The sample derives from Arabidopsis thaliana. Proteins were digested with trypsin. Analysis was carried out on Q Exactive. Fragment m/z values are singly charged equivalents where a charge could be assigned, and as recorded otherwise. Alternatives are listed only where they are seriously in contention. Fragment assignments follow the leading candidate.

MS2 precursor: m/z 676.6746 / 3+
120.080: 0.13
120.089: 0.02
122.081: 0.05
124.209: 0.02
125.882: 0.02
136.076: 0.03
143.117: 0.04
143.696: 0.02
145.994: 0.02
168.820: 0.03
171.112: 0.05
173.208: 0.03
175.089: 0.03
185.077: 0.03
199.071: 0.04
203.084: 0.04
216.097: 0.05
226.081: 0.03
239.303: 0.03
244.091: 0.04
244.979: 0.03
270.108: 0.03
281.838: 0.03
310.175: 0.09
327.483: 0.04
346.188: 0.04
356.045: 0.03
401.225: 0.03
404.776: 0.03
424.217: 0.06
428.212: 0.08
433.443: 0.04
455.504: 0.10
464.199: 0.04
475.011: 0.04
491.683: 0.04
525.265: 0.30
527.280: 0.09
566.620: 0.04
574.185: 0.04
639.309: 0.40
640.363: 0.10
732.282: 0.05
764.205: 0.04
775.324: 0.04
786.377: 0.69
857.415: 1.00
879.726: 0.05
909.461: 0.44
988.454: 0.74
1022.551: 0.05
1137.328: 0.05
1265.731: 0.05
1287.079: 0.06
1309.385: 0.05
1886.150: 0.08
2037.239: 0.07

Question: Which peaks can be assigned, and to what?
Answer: 310.18 -> y2, 424.22 -> y3, 525.27 -> y4, 639.31 -> y5, 786.38 -> y6, 857.42 -> y7, 988.45 -> y8, 171.11 -> b2, 527.28 -> b5, 640.36 -> b6, 909.46 -> b9-H2O, 1022.55 -> b10-H2O, 143.12 -> a2, 175.09 -> int(MA-CO), 203.08 -> int(MA), 216.10 -> int(NT), 226.08 -> int(NE-H2O), 244.09 -> int(NE), 428.21 -> int(AINE), 120.08 -> imm. F, 136.08 -> imm. Y

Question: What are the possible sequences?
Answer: VAINEIAESIMAFNTNYK
Reliability: 0.99
Alternatives: none

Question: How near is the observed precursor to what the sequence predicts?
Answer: The theoretical m/z is 676.6751, which gives an error of -0.7 ppm.

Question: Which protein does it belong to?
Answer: Probable mitochondrial-processing peptidase subunit beta, mitochondrial (MPPbeta, Q42290), residues 383 to 400 (shared; other genes: 1).

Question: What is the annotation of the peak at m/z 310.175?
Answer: Peak m/z 310.175 -> y2: the last 2 residues (YK), charge 1+.

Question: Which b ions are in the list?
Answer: b2, b5 and b6.